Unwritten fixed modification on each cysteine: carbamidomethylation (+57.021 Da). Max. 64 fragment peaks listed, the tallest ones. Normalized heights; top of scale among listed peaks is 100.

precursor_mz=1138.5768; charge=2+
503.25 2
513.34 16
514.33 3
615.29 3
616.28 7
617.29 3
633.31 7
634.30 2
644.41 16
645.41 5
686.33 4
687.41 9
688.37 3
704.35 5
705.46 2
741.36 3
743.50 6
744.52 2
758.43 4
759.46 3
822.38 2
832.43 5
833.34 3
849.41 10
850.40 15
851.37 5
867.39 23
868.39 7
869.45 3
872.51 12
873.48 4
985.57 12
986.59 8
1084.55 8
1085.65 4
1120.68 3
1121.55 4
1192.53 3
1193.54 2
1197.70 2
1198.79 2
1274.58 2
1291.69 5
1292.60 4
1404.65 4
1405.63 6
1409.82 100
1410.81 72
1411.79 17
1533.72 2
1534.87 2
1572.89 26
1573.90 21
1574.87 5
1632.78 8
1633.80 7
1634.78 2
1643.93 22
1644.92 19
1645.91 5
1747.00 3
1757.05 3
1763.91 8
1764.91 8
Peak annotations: 503.25 (b5-NH3), 513.34 (y5), 514.33 (y5 M+1), 615.29 (b6-H2O), 616.28 (b6-NH3), 617.29 (b6-NH3 M+1), 633.31 (b6), 634.30 (b6 M+1), 644.41 (y6), 645.41 (y6 M+1), 686.33 (b7-H2O), 687.41 (b7-NH3), 688.37 (b7-NH3 M+1), 704.35 (b7), 743.50 (y7), 744.52 (y7 M+1), 849.41 (b8-H2O), 850.40 (b8-NH3), 851.37 (b8-NH3 M+1), 867.39 (b8), 868.39 (b8 M+1), 872.51 (y8), 873.48 (y8 M+1), 985.57 (y9), 1084.55 (y10), 1085.65 (y10 M+1), 1192.53 (b11), 1193.54 (b11 M+1), 1197.70 (y11), 1198.79 (y11 M+1), 1274.58 (b12-NH3), 1291.69 (b12), 1292.60 (b12 M+1), 1404.65 (b13), 1409.82 (y13), 1410.81 (y13 M+1), 1533.72 (b14), 1534.87 (b14 M+1), 1572.89 (y14), 1573.90 (y14 M+1), 1632.78 (b15), 1633.80 (b15 M+1), 1643.93 (y15), 1644.92 (y15 M+1), 1757.05 (y16), 1763.91 (b16), 1764.91 (b16 M+1)
Candidate: SGCTNIAYPDLVIEVMPAGLR - 0.99
Modifications: only the fixed ones
Theoretical neutral mass: 2275.1341 Da
Precursor mass error: +2.2 ppm
Matched intensity: 87%
Measured neutral mass: 2275.139 Da

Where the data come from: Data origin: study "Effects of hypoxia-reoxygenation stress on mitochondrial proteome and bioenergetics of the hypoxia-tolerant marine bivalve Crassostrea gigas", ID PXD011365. Sample organism: Magallana gigas. Recorded for this sample: material: gill mitochondria; extract: phosphoprotein-enriched mitochondrial proteins. The peptides result from digestion with trypsin. Low-resolution MS/MS; allow 0.5 m/z on fragment masses.